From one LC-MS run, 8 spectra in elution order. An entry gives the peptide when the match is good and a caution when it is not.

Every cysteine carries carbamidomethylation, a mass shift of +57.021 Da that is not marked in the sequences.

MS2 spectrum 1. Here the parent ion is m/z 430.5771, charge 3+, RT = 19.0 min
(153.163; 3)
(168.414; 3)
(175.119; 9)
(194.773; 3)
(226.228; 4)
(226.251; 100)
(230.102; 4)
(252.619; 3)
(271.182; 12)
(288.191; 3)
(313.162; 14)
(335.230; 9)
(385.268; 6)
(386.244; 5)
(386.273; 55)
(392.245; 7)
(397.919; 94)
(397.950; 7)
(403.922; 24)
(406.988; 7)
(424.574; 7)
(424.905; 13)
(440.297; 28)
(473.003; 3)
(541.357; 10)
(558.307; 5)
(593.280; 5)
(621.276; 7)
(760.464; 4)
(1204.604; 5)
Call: RSS[+79.9663]PIKPIRR
Confidence in the match: 0.75
Other possibilities: RS[+79.9663]SPIKPIRR [0.15]
Same sequence; the site is what is uncertain.
Observed mass: 1288.709 Da
Marked peaks under the best match:
(153.163; 3) (none)
(168.414; 3) (none)
(175.119; 9) (y1)
(194.773; 3) (none)
(226.228; 4) (none)
(226.251; 100) (none)
(230.102; 4) (none)
(252.619; 3) (none)
(271.182; 12) (y4²⁺)
(288.191; 3) (none)
(313.162; 14) (b3-H3PO4)
(335.230; 9) (y5²⁺)
(385.268; 6) (none)
(386.244; 5) (none)
(386.273; 55) (none)
(392.245; 7) (none)
(397.919; 94) (precursor-H3PO4³⁺)
(397.950; 7) (none)
(403.922; 24) (none)
(406.988; 7) (none)
(424.574; 7) (precursor-H2O³⁺)
(424.905; 13) (precursor-NH3³⁺)
(440.297; 28) (y7²⁺)
(473.003; 3) (none)
(541.357; 10) (y4)
(558.307; 5) (b9²⁺)
(593.280; 5) (a5)
(621.276; 7) (b5)
(760.464; 4) (none)
(1204.604; 5) (none)

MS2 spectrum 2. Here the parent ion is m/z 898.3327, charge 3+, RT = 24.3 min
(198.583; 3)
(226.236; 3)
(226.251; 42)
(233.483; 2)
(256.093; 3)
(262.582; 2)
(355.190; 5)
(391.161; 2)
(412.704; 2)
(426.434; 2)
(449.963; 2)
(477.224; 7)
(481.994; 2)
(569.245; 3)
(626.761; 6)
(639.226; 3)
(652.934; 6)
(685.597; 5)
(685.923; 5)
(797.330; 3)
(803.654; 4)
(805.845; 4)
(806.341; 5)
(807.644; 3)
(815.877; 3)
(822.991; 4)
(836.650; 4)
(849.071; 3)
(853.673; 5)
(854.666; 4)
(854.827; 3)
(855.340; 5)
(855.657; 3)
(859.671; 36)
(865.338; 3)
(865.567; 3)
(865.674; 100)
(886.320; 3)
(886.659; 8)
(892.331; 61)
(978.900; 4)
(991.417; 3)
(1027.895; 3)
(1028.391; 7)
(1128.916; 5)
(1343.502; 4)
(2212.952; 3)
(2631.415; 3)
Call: EGSYSDGSSDSRDDS[+79.9663]DEDRGYASR
Confidence in the match: 0.90
Calculated monoisotopic mass: 2691.9794 Da; Error: -1.2 ppm; Cleavages seen: 7 of 23; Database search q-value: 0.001; Observed mass: 2691.976 Da
Marked peaks:
(198.583; 3) (none)
(226.236; 3) (none)
(226.251; 42) (none)
(233.483; 2) (none)
(256.093; 3) (b3-H2O)
(262.582; 2) (none)
(355.190; 5) (y6²⁺)
(391.161; 2) (none)
(412.704; 2) (y7²⁺)
(426.434; 2) (none)
(449.963; 2) (none)
(477.224; 7) (y8²⁺)
(481.994; 2) (none)
(569.245; 3) (y10-H3PO4²⁺)
(626.761; 6) (y11-H3PO4²⁺)
(639.226; 3) (b6)
(652.934; 6) (none)
(685.597; 5) (none)
(685.923; 5) (none)
(797.330; 3) (none)
(803.654; 4) (none)
(805.845; 4) (y14-H3PO4²⁺)
(806.341; 5) (y14-H3PO4²⁺+i)
(807.644; 3) (none)
(815.877; 3) (none)
(822.991; 4) (none)
(836.650; 4) (none)
(849.071; 3) (none)
(853.673; 5) (none)
(854.666; 4) (none)
(854.827; 3) (y14²⁺)
(855.340; 5) (none)
(855.657; 3) (none)
(859.671; 36) (none)
(865.338; 3) (none)
(865.567; 3) (none)
(865.674; 100) (precursor-H3PO4³⁺)
(886.320; 3) (b17-H3PO4²⁺)
(886.659; 8) (none)
(892.331; 61) (precursor-H2O³⁺)
(978.900; 4) (y18-H3PO4²⁺)
(991.417; 3) (none)
(1027.895; 3) (y18²⁺)
(1028.391; 7) (y18²⁺+i)
(1128.916; 5) (y20²⁺)
(1343.502; 4) (b13)
(2212.952; 3) (none)
(2631.415; 3) (none)

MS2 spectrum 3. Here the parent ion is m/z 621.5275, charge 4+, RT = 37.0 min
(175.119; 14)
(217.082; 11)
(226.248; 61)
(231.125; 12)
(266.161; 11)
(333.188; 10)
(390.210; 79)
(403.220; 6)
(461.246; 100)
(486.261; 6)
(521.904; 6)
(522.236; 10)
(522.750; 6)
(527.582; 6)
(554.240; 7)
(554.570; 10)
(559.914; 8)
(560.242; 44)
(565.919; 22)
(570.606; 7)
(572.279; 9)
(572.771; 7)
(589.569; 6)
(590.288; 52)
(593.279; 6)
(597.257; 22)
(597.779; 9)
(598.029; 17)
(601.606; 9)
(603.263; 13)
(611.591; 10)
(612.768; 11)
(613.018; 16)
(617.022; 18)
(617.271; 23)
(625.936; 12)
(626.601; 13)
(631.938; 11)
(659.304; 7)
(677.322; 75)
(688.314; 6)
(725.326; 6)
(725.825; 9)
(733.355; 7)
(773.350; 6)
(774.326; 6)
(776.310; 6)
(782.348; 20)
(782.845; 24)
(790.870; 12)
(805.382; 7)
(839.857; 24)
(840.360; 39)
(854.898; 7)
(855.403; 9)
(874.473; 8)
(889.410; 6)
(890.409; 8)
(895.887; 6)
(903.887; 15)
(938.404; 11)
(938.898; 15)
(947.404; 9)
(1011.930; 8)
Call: KHHT[+79.9663]FSFRPSSGNDQSEAGSAR
Confidence in the match: 0.30
Other possibilities: KHHTFS[+79.9663]FRPSSGNDQSEAGSAR [0.25]; KHHTFSFRPS[+79.9663]SGNDQSEAGSAR [0.25]; KHHTFSFRPSS[+79.9663]GNDQSEAGSAR [0.20]
Same sequence; the site is what is uncertain.
Observed mass: 2482.081 Da
Marked peaks under the best match:
(175.119; 14) (y1)
(217.082; 11) (internal-SE)
(226.248; 61) (none)
(231.125; 12) (y5²⁺)
(266.161; 11) (b2)
(333.188; 10) (y3)
(390.210; 79) (y4)
(403.220; 6) (b3)
(461.246; 100) (y5)
(486.261; 6) (b4-H3PO4)
(521.904; 6) (b13³⁺)
(522.236; 10) (b13³⁺+i)
(522.750; 6) (none)
(527.582; 6) (none)
(554.240; 7) (none)
(554.570; 10) (none)
(559.914; 8) (none)
(560.242; 44) (b14³⁺)
(565.919; 22) (none)
(570.606; 7) (none)
(572.279; 9) (y6-H2O)
(572.771; 7) (none)
(589.569; 6) (none)
(590.288; 52) (y6)
(593.279; 6) (none)
(597.257; 22) (none)
(597.779; 9) (none)
(598.029; 17) (none)
(601.606; 9) (none)
(603.263; 13) (none)
(611.591; 10) (none)
(612.768; 11) (none)
(613.018; 16) (none)
(617.022; 18) (precursor-H2O⁴⁺)
(617.271; 23) (precursor-NH3⁴⁺)
(625.936; 12) (none)
(626.601; 13) (none)
(631.938; 11) (b16³⁺)
(659.304; 7) (y7-H2O)
(677.322; 75) (y7)
(688.314; 6) (none)
(725.326; 6) (b12²⁺)
(725.825; 9) (b12²⁺+i)
(733.355; 7) (b13-H3PO4²⁺)
(773.350; 6) (none)
(774.326; 6) (none)
(776.310; 6) (none)
(782.348; 20) (b13²⁺)
(782.845; 24) (b13²⁺+i)
(790.870; 12) (b14-H3PO4²⁺)
(805.382; 7) (y8)
(839.857; 24) (b14²⁺)
(840.360; 39) (b14²⁺+i)
(854.898; 7) (b15-H3PO4²⁺)
(855.403; 9) (b15-H3PO4²⁺+i)
(874.473; 8) (none)
(889.410; 6) (none)
(890.409; 8) (none)
(895.887; 6) (none)
(903.887; 15) (b15²⁺)
(938.404; 11) (b16-H2O²⁺)
(938.898; 15) (b16-NH3²⁺)
(947.404; 9) (b16²⁺)
(1011.930; 8) (b17²⁺)

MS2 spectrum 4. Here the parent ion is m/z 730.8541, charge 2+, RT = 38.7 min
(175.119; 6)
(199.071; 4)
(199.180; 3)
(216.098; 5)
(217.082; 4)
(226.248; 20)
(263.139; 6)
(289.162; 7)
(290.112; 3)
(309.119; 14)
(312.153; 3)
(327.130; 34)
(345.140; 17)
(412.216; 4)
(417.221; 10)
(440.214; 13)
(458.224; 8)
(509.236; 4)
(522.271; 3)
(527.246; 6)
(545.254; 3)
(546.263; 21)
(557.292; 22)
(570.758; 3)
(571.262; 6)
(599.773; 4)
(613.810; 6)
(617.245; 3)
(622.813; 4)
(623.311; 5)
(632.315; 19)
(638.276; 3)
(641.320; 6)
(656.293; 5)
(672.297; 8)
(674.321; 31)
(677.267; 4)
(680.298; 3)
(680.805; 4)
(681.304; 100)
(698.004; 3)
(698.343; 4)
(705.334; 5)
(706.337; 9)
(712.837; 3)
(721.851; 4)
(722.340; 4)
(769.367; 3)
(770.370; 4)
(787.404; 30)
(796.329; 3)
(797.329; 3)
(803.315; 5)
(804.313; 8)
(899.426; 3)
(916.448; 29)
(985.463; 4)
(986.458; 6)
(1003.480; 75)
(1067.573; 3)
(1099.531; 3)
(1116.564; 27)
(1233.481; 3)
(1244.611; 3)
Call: ESQLSELQEQNR
Confidence in the match: 0.99
Calculated monoisotopic mass: 1459.6903 Da; Error: +2.3 ppm; Cleavages seen: 10 of 11; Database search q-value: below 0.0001; Observed mass: 1459.694 Da
Marked peaks:
(175.119; 6) (y1)
(199.071; 4) (b2-H2O)
(199.180; 3) (none)
(216.098; 5) (internal-SQ)
(217.082; 4) (b2)
(226.248; 20) (none)
(263.139; 6) (none)
(289.162; 7) (y2)
(290.112; 3) (none)
(309.119; 14) (none)
(312.153; 3) (none)
(327.130; 34) (b3-H2O)
(345.140; 17) (b3)
(412.216; 4) (none)
(417.221; 10) (y3)
(440.214; 13) (b4-H2O)
(458.224; 8) (b4)
(509.236; 4) (none)
(522.271; 3) (none)
(527.246; 6) (b5-H2O)
(545.254; 3) (b5)
(546.263; 21) (y4)
(557.292; 22) (none)
(570.758; 3) (none)
(571.262; 6) (none)
(599.773; 4) (none)
(613.810; 6) (y10-H2O²⁺)
(617.245; 3) (none)
(622.813; 4) (y10²⁺)
(623.311; 5) (y10²⁺+i)
(632.315; 19) (none)
(638.276; 3) (none)
(641.320; 6) (none)
(656.293; 5) (b6-H2O)
(672.297; 8) (none)
(674.321; 31) (y5)
(677.267; 4) (none)
(680.298; 3) (none)
(680.805; 4) (none)
(681.304; 100) (none)
(698.004; 3) (none)
(698.343; 4) (none)
(705.334; 5) (none)
(706.337; 9) (none)
(712.837; 3) (none)
(721.851; 4) (precursor-H2O²⁺)
(722.340; 4) (precursor-NH3²⁺)
(769.367; 3) (b7-H2O)
(770.370; 4) (none)
(787.404; 30) (y6)
(796.329; 3) (none)
(797.329; 3) (none)
(803.315; 5) (none)
(804.313; 8) (none)
(899.426; 3) (y7-NH3)
(916.448; 29) (y7)
(985.463; 4) (y8-H2O)
(986.458; 6) (y8-NH3)
(1003.480; 75) (y8)
(1067.573; 3) (none)
(1099.531; 3) (y9-NH3)
(1116.564; 27) (y9)
(1233.481; 3) (none)
(1244.611; 3) (y10)

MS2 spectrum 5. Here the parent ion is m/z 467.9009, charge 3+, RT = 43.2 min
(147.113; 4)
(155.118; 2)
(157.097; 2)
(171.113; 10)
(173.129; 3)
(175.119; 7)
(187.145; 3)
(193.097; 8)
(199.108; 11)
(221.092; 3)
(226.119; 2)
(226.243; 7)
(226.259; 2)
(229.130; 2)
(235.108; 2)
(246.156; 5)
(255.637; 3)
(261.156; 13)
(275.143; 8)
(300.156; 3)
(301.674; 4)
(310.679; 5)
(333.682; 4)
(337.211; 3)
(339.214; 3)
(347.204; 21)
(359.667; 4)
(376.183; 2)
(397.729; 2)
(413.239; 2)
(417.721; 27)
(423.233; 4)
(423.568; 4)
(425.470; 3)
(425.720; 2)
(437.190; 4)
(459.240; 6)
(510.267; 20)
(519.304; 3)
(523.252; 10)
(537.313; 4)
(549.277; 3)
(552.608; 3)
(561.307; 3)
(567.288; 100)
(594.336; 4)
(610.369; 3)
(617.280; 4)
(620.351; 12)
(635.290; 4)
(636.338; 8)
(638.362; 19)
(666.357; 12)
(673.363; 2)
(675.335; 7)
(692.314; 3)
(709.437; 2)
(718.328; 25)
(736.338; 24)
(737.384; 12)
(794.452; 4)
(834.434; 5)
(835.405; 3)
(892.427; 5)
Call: S[+79.9663]IRPTTVGYTAR
Confidence in the match: 0.99
Calculated monoisotopic mass: 1400.6813 Da; Error: -0.3 ppm; Cleavages seen: 9 of 11; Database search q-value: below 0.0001; Observed mass: 1400.681 Da
Marked peaks:
(147.113; 4) (none)
(155.118; 2) (none)
(157.097; 2) (internal-VG)
(171.113; 10) (internal-PT-CO)
(173.129; 3) (none)
(175.119; 7) (y1)
(187.145; 3) (none)
(193.097; 8) (internal-GY-CO)
(199.108; 11) (internal-PT)
(221.092; 3) (internal-GY)
(226.119; 2) (none)
(226.243; 7) (none)
(226.259; 2) (none)
(229.130; 2) (y2-NH3)
(235.108; 2) (none)
(246.156; 5) (y2)
(255.637; 3) (y4²⁺)
(261.156; 13) (none)
(275.143; 8) (y5-H2O²⁺)
(300.156; 3) (internal-PTT)
(301.674; 4) (none)
(310.679; 5) (none)
(333.682; 4) (y6²⁺)
(337.211; 3) (none)
(339.214; 3) (b3-H3PO4)
(347.204; 21) (y3)
(359.667; 4) (b6-H2O²⁺)
(376.183; 2) (none)
(397.729; 2) (b8-H3PO4²⁺)
(413.239; 2) (none)
(417.721; 27) (none)
(423.233; 4) (none)
(423.568; 4) (none)
(425.470; 3) (none)
(425.720; 2) (y8-H2O²⁺)
(437.190; 4) (b3)
(459.240; 6) (none)
(510.267; 20) (y4)
(519.304; 3) (none)
(523.252; 10) (none)
(537.313; 4) (b5-H3PO4)
(549.277; 3) (y5-H2O)
(552.608; 3) (none)
(561.307; 3) (y10²⁺)
(567.288; 100) (y5)
(594.336; 4) (none)
(610.369; 3) (none)
(617.280; 4) (b5-H2O)
(620.351; 12) (none)
(635.290; 4) (b5)
(636.338; 8) (none)
(638.362; 19) (b6-H3PO4)
(666.357; 12) (y6)
(673.363; 2) (none)
(675.335; 7) (none)
(692.314; 3) (none)
(709.437; 2) (none)
(718.328; 25) (b6-H2O)
(736.338; 24) (b6)
(737.384; 12) (none)
(794.452; 4) (b8-H3PO4)
(834.434; 5) (none)
(835.405; 3) (b7)
(892.427; 5) (b8)

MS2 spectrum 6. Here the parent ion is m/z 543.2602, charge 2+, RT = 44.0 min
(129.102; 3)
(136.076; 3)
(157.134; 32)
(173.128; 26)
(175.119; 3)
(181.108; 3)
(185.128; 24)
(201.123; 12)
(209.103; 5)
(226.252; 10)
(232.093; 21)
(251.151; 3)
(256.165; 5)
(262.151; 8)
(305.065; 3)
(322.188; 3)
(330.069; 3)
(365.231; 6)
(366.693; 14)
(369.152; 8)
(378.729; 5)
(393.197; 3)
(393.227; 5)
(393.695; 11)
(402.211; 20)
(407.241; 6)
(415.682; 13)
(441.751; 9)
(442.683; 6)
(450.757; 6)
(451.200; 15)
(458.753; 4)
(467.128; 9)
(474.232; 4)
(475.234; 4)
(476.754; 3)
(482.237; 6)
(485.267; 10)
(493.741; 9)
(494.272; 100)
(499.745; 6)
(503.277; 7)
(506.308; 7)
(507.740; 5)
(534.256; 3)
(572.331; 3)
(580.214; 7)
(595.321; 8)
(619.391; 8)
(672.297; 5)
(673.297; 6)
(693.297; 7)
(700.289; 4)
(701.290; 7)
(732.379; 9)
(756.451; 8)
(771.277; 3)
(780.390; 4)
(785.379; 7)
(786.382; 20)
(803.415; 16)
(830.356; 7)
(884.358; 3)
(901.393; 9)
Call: ALAHLLHGS[+79.9663]S
Confidence in the match: 0.55
Other possibilities: ALAHLLHGSS[+79.9663] [0.40]
Same sequence; the site is what is uncertain.
Observed mass: 1084.506 Da
Marked peaks under the best match:
(129.102; 3) (none)
(136.076; 3) (none)
(157.134; 32) (a2)
(173.128; 26) (none)
(175.119; 3) (none)
(181.108; 3) (internal-AH-CO)
(185.128; 24) (b2)
(201.123; 12) (none)
(209.103; 5) (internal-AH)
(226.252; 10) (none)
(232.093; 21) (y3-H3PO4)
(251.151; 3) (internal-HL)
(256.165; 5) (b3)
(262.151; 8) (none)
(305.065; 3) (none)
(322.188; 3) (internal-LAH)
(330.069; 3) (y3)
(365.231; 6) (a4)
(366.693; 14) (y7-H3PO4²⁺)
(369.152; 8) (y4-H3PO4)
(378.729; 5) (b7²⁺)
(393.197; 3) (none)
(393.227; 5) (b4)
(393.695; 11) (none)
(402.211; 20) (y8-H3PO4²⁺)
(407.241; 6) (b8²⁺)
(415.682; 13) (y7²⁺)
(441.751; 9) (b9-H3PO4²⁺)
(442.683; 6) (none)
(450.757; 6) (none)
(451.200; 15) (y8²⁺)
(458.753; 4) (y9-H3PO4²⁺)
(467.128; 9) (y4)
(474.232; 4) (none)
(475.234; 4) (none)
(476.754; 3) (none)
(482.237; 6) (y5-H3PO4)
(485.267; 10) (none)
(493.741; 9) (none)
(494.272; 100) (precursor-H3PO4²⁺)
(499.745; 6) (none)
(503.277; 7) (none)
(506.308; 7) (b5)
(507.740; 5) (y9²⁺)
(534.256; 3) (precursor-H2O²⁺)
(572.331; 3) (none)
(580.214; 7) (y5)
(595.321; 8) (y6-H3PO4)
(619.391; 8) (b6)
(672.297; 5) (none)
(673.297; 6) (none)
(693.297; 7) (y6)
(700.289; 4) (none)
(701.290; 7) (none)
(732.379; 9) (y7-H3PO4)
(756.451; 8) (b7)
(771.277; 3) (none)
(780.390; 4) (none)
(785.379; 7) (none)
(786.382; 20) (none)
(803.415; 16) (y8-H3PO4)
(830.356; 7) (y7)
(884.358; 3) (none)
(901.393; 9) (y8)

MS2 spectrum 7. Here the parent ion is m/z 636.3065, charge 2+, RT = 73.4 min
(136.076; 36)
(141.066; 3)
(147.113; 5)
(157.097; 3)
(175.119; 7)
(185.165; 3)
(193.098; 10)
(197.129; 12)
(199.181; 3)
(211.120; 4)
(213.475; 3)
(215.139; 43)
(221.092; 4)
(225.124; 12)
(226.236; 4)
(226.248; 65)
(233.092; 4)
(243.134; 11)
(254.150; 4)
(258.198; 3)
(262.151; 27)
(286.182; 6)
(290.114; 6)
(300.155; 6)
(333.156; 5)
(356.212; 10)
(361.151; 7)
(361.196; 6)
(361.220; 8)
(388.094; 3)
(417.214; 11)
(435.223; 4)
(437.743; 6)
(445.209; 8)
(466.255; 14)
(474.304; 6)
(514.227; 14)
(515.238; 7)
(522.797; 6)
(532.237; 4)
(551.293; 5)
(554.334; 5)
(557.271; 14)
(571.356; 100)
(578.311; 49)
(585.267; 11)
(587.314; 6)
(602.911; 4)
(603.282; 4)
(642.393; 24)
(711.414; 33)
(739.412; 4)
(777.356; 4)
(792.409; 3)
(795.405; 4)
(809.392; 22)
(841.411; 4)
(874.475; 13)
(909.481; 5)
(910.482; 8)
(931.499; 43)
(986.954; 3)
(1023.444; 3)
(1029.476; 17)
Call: ELGYS[+79.9663]APLVSR
Confidence in the match: 0.99
Calculated monoisotopic mass: 1270.5959 Da; Error: +2.0 ppm; Cleavages seen: 9 of 10; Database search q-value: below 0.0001; Observed mass: 1270.598 Da
Marked peaks:
(136.076; 36) (Imm-Y)
(141.066; 3) (none)
(147.113; 5) (none)
(157.097; 3) (none)
(175.119; 7) (y1)
(185.165; 3) (none)
(193.098; 10) (internal-GY-CO)
(197.129; 12) (none)
(199.181; 3) (none)
(211.120; 4) (none)
(213.475; 3) (none)
(215.139; 43) (a2)
(221.092; 4) (internal-GY)
(225.124; 12) (b2-H2O)
(226.236; 4) (none)
(226.248; 65) (none)
(233.092; 4) (none)
(243.134; 11) (b2)
(254.150; 4) (none)
(258.198; 3) (none)
(262.151; 27) (y2)
(286.182; 6) (y5²⁺)
(290.114; 6) (none)
(300.155; 6) (b3)
(333.156; 5) (none)
(356.212; 10) (y7-H3PO4²⁺)
(361.151; 7) (none)
(361.196; 6) (none)
(361.220; 8) (y3)
(388.094; 3) (internal-GYS[+79.9663])
(417.214; 11) (none)
(435.223; 4) (none)
(437.743; 6) (y8-H3PO4²⁺)
(445.209; 8) (b4-H2O)
(466.255; 14) (y9-H3PO4²⁺)
(474.304; 6) (y4)
(514.227; 14) (none)
(515.238; 7) (y9²⁺)
(522.797; 6) (y10-H3PO4²⁺)
(532.237; 4) (b5-H3PO4)
(551.293; 5) (none)
(554.334; 5) (y5-NH3)
(557.271; 14) (none)
(571.356; 100) (y5)
(578.311; 49) (none)
(585.267; 11) (none)
(587.314; 6) (precursor-H3PO4²⁺)
(602.911; 4) (none)
(603.282; 4) (b6-H3PO4)
(642.393; 24) (y6)
(711.414; 33) (y7-H3PO4)
(739.412; 4) (none)
(777.356; 4) (none)
(792.409; 3) (none)
(795.405; 4) (none)
(809.392; 22) (y7)
(841.411; 4) (none)
(874.475; 13) (y8-H3PO4)
(909.481; 5) (none)
(910.482; 8) (none)
(931.499; 43) (y9-H3PO4)
(986.954; 3) (none)
(1023.444; 3) (none)
(1029.476; 17) (y9)

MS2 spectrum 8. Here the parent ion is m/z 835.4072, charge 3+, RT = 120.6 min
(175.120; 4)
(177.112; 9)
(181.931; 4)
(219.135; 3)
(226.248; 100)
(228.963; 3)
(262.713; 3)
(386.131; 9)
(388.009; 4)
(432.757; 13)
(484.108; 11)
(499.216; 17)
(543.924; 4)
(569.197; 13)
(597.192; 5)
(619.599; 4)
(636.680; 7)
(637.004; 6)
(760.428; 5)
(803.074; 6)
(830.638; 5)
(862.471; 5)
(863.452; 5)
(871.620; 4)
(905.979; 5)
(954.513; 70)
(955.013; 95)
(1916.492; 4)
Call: S[+79.9663]NSDIPSGFNSMPLIPPRPLER
Confidence in the match: 0.55
Other possibilities: SNS[+79.9663]DIPSGFNSMPLIPPRPLER [0.30]
Same sequence; the site is what is uncertain.
Observed mass: 2503.200 Da
Marked peaks under the best match:
(175.120; 4) (y1)
(177.112; 9) (none)
(181.931; 4) (none)
(219.135; 3) (none)
(226.248; 100) (none)
(228.963; 3) (none)
(262.713; 3) (none)
(386.131; 9) (b4-H3PO4)
(388.009; 4) (none)
(432.757; 13) (y7²⁺)
(484.108; 11) (b4)
(499.216; 17) (b5-H3PO4)
(543.924; 4) (none)
(569.197; 13) (a5)
(597.192; 5) (b5)
(619.599; 4) (none)
(636.680; 7) (none)
(637.004; 6) (none)
(760.428; 5) (y13²⁺)
(803.074; 6) (none)
(830.638; 5) (none)
(862.471; 5) (y15²⁺)
(863.452; 5) (none)
(871.620; 4) (none)
(905.979; 5) (y16²⁺)
(954.513; 70) (y17²⁺)
(955.013; 95) (y17²⁺+i)
(1916.492; 4) (none)

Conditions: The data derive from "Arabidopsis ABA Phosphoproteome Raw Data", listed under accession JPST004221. Sample organism: Arabidopsis thaliana. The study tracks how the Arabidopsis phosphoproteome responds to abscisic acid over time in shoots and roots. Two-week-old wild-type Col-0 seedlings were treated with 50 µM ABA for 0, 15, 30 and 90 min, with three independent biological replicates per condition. Sample details: strain: Col-0; genotype: wild type; material: root; treatment: abscisic acid (ABA); dose: 50 µM; time: 0 min; extract: phosphopeptide enrichment (HAMMOC). The proteins underwent trypsin digestion. The fragmentation method was HCD, and the measurements were made on Q Exactive.